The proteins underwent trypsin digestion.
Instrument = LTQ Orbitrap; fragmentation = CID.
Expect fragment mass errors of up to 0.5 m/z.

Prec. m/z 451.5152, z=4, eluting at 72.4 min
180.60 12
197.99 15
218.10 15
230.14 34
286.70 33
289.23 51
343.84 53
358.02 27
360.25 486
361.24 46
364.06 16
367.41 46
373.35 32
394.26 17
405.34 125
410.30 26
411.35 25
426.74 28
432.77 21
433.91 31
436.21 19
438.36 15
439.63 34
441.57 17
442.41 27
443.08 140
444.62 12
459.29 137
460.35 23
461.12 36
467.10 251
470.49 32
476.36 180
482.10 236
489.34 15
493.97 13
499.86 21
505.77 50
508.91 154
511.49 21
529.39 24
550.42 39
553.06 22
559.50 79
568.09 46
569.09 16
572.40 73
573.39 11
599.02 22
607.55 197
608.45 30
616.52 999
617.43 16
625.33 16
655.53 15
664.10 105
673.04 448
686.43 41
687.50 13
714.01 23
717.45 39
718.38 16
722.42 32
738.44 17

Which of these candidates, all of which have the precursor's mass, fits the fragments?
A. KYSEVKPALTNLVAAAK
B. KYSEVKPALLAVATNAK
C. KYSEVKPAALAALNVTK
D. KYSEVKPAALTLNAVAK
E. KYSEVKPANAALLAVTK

A, which is KYSEVKPALTNLVAAAK. Counting the matched b and y ions gives 25 for A, 9 for B, 6 for C, 6 for D and 6 for E.

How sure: secure, 99%
Annotation:
289.23,y3
360.25,y4
459.29,y5
460.35,y5 isotope
482.10,b13+++
508.91,b9++
572.40,y6
573.39,y6 isotope
599.02,y12++
607.55,b11-H2O++
616.52,b11++
664.10,b12-H2O++
673.04,b12++
686.43,y7
687.50,y7 isotope
717.45,b6-H2O
718.38,b6-H2O isotope
722.42,b13++